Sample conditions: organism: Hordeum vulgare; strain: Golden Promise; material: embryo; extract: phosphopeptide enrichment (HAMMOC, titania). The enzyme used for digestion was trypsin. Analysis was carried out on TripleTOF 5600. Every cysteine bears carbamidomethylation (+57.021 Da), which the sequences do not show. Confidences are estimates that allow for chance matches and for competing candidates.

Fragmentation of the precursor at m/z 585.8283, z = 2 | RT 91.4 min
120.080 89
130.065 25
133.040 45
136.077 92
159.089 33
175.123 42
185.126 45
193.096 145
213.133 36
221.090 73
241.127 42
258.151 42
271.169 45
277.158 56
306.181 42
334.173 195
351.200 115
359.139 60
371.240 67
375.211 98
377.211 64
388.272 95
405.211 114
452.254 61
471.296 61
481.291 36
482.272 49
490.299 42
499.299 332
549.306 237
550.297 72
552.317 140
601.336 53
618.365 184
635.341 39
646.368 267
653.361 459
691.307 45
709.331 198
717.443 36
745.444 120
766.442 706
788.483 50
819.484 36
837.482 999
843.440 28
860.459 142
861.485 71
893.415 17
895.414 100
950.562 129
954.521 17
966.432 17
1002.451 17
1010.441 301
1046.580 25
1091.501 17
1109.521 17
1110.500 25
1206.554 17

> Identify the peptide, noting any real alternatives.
{"GYIALTTYLR": "99%"}

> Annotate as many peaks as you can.
136.077 immonium Y; 185.126 IA internal; 193.096 a2; 221.090 b2; 306.181 a3; 334.173 b3; 375.211 y6-NH3(2+); 405.211 b4; 552.317 y4; 601.336 b6-H2O; 635.341 y5-H2O; 653.361 y5; 766.442 y6; 837.482 y7; 950.562 y8

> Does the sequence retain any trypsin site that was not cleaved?
No missed cleavages.

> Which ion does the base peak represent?
The signal at m/z 837.482 is annotated y7: the last 7 residues (ALTTYLR), charge 1+.